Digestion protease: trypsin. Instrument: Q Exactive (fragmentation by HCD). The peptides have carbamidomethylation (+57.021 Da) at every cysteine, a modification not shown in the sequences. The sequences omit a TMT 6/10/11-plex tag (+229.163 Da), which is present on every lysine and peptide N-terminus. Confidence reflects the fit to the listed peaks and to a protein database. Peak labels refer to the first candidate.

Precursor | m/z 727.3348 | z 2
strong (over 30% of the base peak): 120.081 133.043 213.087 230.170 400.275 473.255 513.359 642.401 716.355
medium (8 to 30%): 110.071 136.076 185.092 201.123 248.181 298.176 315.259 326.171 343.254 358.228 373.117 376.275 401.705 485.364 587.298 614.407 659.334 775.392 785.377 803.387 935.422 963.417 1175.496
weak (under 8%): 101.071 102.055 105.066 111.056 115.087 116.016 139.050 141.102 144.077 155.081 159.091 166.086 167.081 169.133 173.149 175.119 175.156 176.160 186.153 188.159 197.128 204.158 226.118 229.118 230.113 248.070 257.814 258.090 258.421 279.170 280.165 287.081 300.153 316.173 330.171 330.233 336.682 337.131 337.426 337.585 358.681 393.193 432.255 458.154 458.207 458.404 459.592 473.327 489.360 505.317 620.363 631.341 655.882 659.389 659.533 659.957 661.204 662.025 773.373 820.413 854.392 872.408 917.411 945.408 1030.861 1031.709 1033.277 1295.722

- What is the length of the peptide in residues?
  10 residues in total.

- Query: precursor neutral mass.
  Evaluating 2 × (m/z − 1.00728) gives 1452.655 Da.

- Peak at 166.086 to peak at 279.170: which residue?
  Subtraction gives 113.084, which matches the residue mass of leucine or isoleucine (L/I) (113.084).

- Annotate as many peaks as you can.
  166.086 [y(1)+ +F], 279.170 [y(2)+ +I], 358.228 [b(1)+ +Q], 473.255 [b(2)+ +D], 659.334 [b(3)+ +W], 716.355 [b(4)+ +G], 803.387 [b(5)+ +S], 963.417 [b(6)+ +C], 1175.496 [b(8)+ +PD], 785.377 [b(5)-H2O+], 945.408 [b(6)-H2O+], 330.233 [a(1)+], 631.341 [a(3)+], 775.392 [a(5)+], 935.422 [a(6)+], 326.171 [int(PDI)], 373.117 [int(CPD)], 101.071 [imm Q], 120.081 [imm F], 133.043 [imm C(cam)], 159.091 [imm W], 230.170 [whole tag]

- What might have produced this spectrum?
  QDWGSCPDIF (99%)

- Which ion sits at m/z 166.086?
  mz=166.086; ion=y(1)+; description=the last residue (F), charge 1+

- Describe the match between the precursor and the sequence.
  Error +0.3 ppm vs. calculated m/z 727.3346.

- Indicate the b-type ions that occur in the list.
  b1, b2, b3, b4, b5, b6 and b8.

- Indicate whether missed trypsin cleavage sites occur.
  None present.